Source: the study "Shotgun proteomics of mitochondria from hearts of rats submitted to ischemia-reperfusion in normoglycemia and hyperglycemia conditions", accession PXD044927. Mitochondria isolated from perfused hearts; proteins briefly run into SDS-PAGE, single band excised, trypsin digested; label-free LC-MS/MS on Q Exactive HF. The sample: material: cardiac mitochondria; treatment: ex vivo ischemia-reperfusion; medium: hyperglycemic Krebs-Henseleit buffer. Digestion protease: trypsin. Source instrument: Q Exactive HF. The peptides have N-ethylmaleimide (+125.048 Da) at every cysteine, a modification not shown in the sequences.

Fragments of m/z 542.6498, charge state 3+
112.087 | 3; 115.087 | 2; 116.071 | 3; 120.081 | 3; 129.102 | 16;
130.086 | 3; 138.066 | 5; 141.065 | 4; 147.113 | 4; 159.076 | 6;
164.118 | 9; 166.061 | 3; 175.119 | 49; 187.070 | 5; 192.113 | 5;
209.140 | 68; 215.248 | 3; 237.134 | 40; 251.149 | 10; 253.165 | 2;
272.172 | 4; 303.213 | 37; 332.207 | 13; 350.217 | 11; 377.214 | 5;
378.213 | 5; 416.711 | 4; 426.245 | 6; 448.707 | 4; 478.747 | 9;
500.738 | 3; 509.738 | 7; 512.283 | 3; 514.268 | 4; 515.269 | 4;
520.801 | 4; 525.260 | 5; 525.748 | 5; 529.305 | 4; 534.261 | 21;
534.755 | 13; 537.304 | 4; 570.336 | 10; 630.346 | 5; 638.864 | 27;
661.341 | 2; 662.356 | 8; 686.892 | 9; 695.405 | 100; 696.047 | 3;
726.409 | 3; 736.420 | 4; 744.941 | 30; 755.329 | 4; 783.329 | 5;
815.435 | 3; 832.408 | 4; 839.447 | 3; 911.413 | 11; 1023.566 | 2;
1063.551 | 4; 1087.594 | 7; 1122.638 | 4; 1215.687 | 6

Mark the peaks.
y1 175.119 | y2 303.213 | y4 529.305 | y8^2+ 520.801 | y9^2+ 570.336 | y10^2+ 638.864 | y10^3+ 426.245 | y11^2+ 695.405 | y12^2+ 744.941 | b2 237.134 | b3 350.217 | b12^2+ 726.409 | y4-NH3 512.283 | y8-NH3 1023.566 | y9-NH3 1122.638 | y10-NH3^2+ 630.346 | y11-NH3^2+ 686.892 | y12-NH3^2+ 736.420 | b3-H2O 332.207 | a2 209.140 | internal LH 251.149 | imm(R-NH3) 112.087

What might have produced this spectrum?
HVLHVQLNRPEKR
Confidence: very high, 99%
Close rivals: none found